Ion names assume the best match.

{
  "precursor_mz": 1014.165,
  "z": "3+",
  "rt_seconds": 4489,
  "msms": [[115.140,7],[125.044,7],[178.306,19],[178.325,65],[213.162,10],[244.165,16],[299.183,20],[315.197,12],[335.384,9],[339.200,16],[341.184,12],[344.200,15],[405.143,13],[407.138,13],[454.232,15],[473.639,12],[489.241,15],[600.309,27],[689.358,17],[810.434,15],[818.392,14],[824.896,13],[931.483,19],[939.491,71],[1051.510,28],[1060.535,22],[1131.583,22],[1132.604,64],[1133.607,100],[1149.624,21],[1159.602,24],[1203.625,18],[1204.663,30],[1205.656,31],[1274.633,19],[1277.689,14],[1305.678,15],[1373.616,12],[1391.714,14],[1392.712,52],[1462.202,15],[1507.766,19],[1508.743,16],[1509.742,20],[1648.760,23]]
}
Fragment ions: b9 at 939.49; b11-NH3 at 1132.60; b13 at 1392.71; y18 2+ at 1051.51; b6 at 600.31; y10 at 1159.60; y14 at 1648.76; y9 at 1060.54; b11 at 1149.62; y11 at 1274.63; y8 at 931.48; y6 at 689.36; int PLQ at 339.20; b8 at 810.43; int PLQD at 454.23; y4 at 489.24; y7 at 818.39; b12 at 1277.69; y14 2+ at 824.90; int AATP at 341.18
Proposed peptide: REAAATPLEPLQDPNYDVELESLGEQR
Estimated probability: 99%
Stretches of unproven order: R1-T6, P7-L8, P10-L11, P14-Y16, S22-L23, G24-R27

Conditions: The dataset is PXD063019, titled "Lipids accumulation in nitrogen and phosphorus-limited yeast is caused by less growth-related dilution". Species in the dataset: Yarrowia lipolytica and Rhodotorula toruloides. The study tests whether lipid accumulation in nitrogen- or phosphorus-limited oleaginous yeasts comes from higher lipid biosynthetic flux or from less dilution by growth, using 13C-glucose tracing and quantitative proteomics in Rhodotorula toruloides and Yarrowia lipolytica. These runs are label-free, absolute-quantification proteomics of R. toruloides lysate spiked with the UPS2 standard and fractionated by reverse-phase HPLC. Experimental condition: strain: IFO0880; material: cells; method: label-free data-dependent acquisition, Orbitrap Fusion Lumos. The peptides come from proteins digested with trypsin. Note that fragmentation was by HCD.